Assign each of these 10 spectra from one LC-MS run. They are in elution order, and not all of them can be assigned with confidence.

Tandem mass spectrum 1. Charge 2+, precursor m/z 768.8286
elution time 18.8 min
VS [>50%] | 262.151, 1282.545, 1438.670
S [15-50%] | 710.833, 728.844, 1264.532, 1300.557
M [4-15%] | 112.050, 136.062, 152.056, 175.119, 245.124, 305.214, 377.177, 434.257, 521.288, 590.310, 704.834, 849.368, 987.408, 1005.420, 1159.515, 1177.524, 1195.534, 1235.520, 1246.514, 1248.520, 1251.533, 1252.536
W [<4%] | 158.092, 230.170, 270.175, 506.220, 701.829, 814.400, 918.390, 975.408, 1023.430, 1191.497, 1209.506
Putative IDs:
1. [+304.2071]-ESS[+79.9663]QNTEDSR: 95%
Mass error: +0.1 ppm | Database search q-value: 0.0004 | Precursor neutral mass: 1535.643 Da | Order not fixed by the main ion series: Q4-T6
Annotation: y2 (262.151) | b1 (434.257) | y9-98 (1005.420) | y1 (175.119) | b8-98 (1177.524) | y3 (377.177) | y7 (849.368) | b3-98 (590.310) | y2-17 (245.124) | b2 (521.288) | tag ion (305.214) | y1-17 (158.092) | y8-98 (918.390) | y4 (506.220)

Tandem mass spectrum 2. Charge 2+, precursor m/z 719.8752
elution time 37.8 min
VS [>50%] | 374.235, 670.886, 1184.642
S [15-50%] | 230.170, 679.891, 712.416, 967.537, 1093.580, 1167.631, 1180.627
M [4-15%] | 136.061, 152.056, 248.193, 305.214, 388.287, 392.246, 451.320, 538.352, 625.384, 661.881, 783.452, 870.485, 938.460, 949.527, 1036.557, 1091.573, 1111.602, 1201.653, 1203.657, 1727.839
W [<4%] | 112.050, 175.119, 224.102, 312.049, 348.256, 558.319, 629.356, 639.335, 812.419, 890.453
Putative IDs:
1. [+304.2071]-S[+79.9663]PSASSSK[+304.2071]: 99%
Mass error: -0.2 ppm | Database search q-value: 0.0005 | Precursor neutral mass: 1437.736 Da | Order not fixed by the main ion series: none
Annotation: p-98(2+) (670.886) | y7 (967.537) | y4 (712.416) | tag ion (305.214) | y1 (451.320) | y3 (625.384) | y5 (783.452) | y2 (538.352) | y6 (870.485) | y7-18 (949.527) | b4-98 (629.356) | b3-98 (558.319) | b7-98 (890.453)

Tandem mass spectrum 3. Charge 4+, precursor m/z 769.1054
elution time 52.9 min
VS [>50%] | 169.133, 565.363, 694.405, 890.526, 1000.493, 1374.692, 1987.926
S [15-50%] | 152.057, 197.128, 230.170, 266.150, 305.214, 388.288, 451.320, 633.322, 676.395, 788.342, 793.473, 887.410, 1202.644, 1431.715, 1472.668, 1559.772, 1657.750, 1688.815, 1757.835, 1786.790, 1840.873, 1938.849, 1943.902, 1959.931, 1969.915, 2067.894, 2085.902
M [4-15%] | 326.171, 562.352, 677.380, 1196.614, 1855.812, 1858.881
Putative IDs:
1. [+304.2071]-GTVT[+79.9663]GERQSGDGQES[+79.9663]TEPVENK[+304.2071]: 60%
2. [+304.2071]-GTVTGERQS[+79.9663]GDGQES[+79.9663]TEPVENK[+304.2071]: 15%
3. [+304.2071]-GTVT[+79.9663]GERQSGDGQEST[+79.9663]EPVENK[+304.2071]: 15%
The site of the modification is ambiguous.
Precursor neutral mass: 3072.392 Da
Annotation (first sequence): y5 (890.526) | y3 (694.405) | y2 (565.363) | internal PV-28 (169.133) | b11-98 (1374.692) | b13 (1657.750) | b13-98 (1559.772) | y1 (451.320) | b11 (1472.668) | b9-98 (1202.644) | b17-98 (2085.902) | internal PV (197.128) | y4 (793.473) | tag ion (305.214) | b14-98 (1688.815) | b12-98 (1431.715) | y3-18 (676.395) | b14 (1786.790) | internal EPV (326.171) | b3 (562.352) | y3-17 (677.380) | b15-98 (1855.812)

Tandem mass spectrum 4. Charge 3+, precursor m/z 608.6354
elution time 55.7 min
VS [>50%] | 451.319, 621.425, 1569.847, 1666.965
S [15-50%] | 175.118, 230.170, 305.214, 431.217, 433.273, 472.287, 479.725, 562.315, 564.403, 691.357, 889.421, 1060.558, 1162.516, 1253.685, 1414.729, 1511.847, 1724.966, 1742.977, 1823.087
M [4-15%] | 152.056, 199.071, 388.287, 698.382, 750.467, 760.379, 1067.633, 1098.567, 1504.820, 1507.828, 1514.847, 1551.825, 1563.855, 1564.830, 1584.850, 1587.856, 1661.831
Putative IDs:
1. [+304.2071]-QEES[+79.9663]ESEGLK[+304.2071]: 95%
Mass error: -0.2 ppm | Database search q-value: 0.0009 | Precursor neutral mass: 1822.884 Da | Order not fixed by the main ion series: S4-S6
Annotation: y1 (451.319) | y3 (621.425) | b5-98 (889.421) | b2 (562.315) | b1 (433.273) | tag ion (305.214) | b3 (691.357) | y2 (564.403) | b8-98 (1162.516) | b4-98 (760.379) | y4 (750.467)

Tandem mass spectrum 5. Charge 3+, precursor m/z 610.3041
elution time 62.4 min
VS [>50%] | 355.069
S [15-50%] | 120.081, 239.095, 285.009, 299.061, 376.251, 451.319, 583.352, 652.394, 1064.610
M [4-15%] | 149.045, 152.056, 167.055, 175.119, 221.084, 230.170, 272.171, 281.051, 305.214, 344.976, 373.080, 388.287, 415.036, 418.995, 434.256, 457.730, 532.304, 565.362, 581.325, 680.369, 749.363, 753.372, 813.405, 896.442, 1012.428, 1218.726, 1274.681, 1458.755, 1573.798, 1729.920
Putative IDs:
1. [+304.2071]-ASS[+79.9663]PSDTFSNK[+304.2071]: 75%
2. [+304.2071]-AS[+79.9663]SPSDTFSNK[+304.2071]: 10%
3. [+304.2071]-ASSPS[+79.9663]DTFSNK[+304.2071]: 5%
The site of the modification is ambiguous.
Precursor neutral mass: 1827.890 Da
Annotation (first sequence): y3 (652.394) | y1 (451.319) | b1 (376.251) | F immonium (120.081) | b3-98 (532.304) | tag ion (305.214) | y2 (565.362) | b7-18 (1012.428)

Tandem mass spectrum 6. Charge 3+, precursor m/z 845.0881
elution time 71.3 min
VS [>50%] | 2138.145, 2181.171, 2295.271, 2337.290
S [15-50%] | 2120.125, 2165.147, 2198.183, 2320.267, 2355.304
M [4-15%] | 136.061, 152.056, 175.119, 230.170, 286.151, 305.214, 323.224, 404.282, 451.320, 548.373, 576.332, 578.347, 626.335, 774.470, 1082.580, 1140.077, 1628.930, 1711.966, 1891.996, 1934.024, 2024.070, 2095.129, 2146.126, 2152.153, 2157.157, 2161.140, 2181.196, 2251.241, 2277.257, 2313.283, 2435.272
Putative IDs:
1. [+304.2071]-VSSPVLETVQQRT[+79.9663]PS[+79.9663]RER: 75%
2. [+304.2071]-VSSPVLET[+79.9663]VQQRTPS[+79.9663]RER: 5%
3. [+304.2071]-VSSPVLET[+79.9663]VQQRT[+79.9663]PSRER: 5%
The site of the modification is ambiguous.
Precursor neutral mass: 2532.242 Da
Annotation (first sequence): b13-98 (1711.966) | y1 (175.119) | tag ion (305.214) | b1 (404.282) | y5-98 (626.335) | b5 (774.470) | b3 (578.347) | y2-18 (286.151) | b12 (1628.930)

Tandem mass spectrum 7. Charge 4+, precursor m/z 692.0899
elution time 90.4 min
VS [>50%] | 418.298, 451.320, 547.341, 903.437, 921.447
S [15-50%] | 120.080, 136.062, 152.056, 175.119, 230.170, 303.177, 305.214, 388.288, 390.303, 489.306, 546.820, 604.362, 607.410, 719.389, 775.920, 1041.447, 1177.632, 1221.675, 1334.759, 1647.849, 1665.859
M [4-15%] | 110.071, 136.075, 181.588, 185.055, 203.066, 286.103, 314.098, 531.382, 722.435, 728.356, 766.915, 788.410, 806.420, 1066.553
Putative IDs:
1. [+304.2071]-LEGDSDVDS[+79.9663]ELEDRVDGVK[+304.2071]: 99%
Mass error: +0.1 ppm | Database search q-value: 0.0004 | Precursor neutral mass: 2764.330 Da | Order not fixed by the main ion series: V7-E10, R14-V15, G17-V18
Annotation: b6 (921.447) | y1 (451.320) | b1 (418.298) | b6-18 (903.437) | b2 (547.341) | y9 (1334.759) | y12-98 (1647.849) | b4 (719.389) | tag ion (305.214) | y8 (1221.675) | b3 (604.362) | y3 (607.410) | a1 (390.303) | y6(2+) (489.306) | y7(2+) (546.820) | internal DS-18 (185.055) | y11-98(2+) (766.915) | internal DS (203.066) | y4 (722.435) | b5-18 (788.410) | b5 (806.420)

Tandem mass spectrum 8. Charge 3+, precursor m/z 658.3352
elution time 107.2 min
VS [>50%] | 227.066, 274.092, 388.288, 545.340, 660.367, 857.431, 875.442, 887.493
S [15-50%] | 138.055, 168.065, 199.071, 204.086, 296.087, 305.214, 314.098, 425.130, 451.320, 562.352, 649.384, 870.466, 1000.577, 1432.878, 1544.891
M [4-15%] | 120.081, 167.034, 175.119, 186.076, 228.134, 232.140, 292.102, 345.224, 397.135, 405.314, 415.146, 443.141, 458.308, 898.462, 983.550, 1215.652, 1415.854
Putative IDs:
1. [+42.0106]-S[+79.9663]DSEK[+304.2071]LNLDSIIGR: 80%
2. [+42.0106]-SDS[+79.9663]EK[+304.2071]LNLDSIIGR: 15%
The site of the modification is ambiguous.
Precursor neutral mass: 1971.984 Da
Annotation (first sequence): b5-98 (875.442) | y5 (545.340) | y8 (887.493) | y6 (660.367) | b2-98 (227.066) | y11-17 (1544.891) | tag ion (305.214) | b3-98 (314.098) | y9 (1000.577) | y8-17 (870.466) | internal EK[+304.2071] (562.352) | internal SEK[+304.2071] (649.384) | y10 (1432.878) | b4-98 (443.141) | y3 (345.224) | y2 (232.140) | y9-17 (983.550) | y1 (175.119) | y4 (458.308) | b8-98 (1215.652) | internal LN (228.134) | y10-17 (1415.854)

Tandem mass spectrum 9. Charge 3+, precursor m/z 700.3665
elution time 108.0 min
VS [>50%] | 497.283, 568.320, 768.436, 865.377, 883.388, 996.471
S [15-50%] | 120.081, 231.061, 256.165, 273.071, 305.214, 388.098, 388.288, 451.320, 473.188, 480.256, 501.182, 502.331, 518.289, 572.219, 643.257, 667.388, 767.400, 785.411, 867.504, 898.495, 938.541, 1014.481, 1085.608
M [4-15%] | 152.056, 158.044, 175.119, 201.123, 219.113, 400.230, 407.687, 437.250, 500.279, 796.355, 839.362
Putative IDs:
1. [+304.2071]-SS[+79.9663]GPTSLFAVTVAPPGAR: 80%
2. [+304.2071]-S[+79.9663]SGPTSLFAVTVAPPGAR: 20%
The site of the modification is ambiguous.
Precursor neutral mass: 2098.078 Da
Annotation (first sequence): y5 (497.283) | b6-18 (883.388) | y6 (568.320) | b7-18 (996.471) | y8 (768.436) | y7 (667.388) | y9 (867.504) | F immonium (120.081) | y10 (938.541) | y5-17 (480.256) | tag ion (305.214) | y11 (1085.608) | b7 (1014.481) | b3-98 (518.289) | internal SL (201.123) | y1 (175.119) | y4 (400.230) | b5-18 (796.355) | internal FA (219.113)

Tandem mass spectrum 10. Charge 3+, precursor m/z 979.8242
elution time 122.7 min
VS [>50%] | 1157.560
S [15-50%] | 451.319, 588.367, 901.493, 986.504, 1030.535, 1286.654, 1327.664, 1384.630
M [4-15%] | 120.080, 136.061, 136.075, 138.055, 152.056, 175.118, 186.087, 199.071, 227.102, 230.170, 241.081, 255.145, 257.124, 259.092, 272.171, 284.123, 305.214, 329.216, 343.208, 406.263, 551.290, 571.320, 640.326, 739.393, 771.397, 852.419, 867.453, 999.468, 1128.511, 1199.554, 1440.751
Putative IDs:
1. [+304.2071]-TLS[+79.9663]PSEEAQGLLGLPSMAAEVEAPR: 98%
Mass error: -0.7 ppm | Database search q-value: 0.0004 | Precursor neutral mass: 2936.451 Da | Order not fixed by the main ion series: L2-E6, Q9-G10, G13-L14, P15-A18, A19-E20, V21-E22
Annotation: y11 (1157.560) | b10 (1384.630) | y13 (1327.664) | b7-98 (1030.535) | b3-98 (588.367) | b10-98 (1286.654) | b6-98 (901.493) | y1 (175.118) | y3 (343.208) | tag ion (305.214) | y5 (571.320) | y2 (272.171) | y14 (1440.751) | internal AQG (257.124) | internal EE (259.092) | internal EE-18 (241.081) | b8 (1199.554) | b6 (999.468) | y2-17 (255.145) | y7 (771.397) | b5-18 (852.419) | b7 (1128.511) | b1 (406.263) | internal QG (186.087)

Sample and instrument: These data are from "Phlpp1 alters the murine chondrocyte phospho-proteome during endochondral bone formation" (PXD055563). The sample originates from Mus musculus. The peptides come from proteins digested with trypsin. Instrument: Orbitrap Fusion Lumos.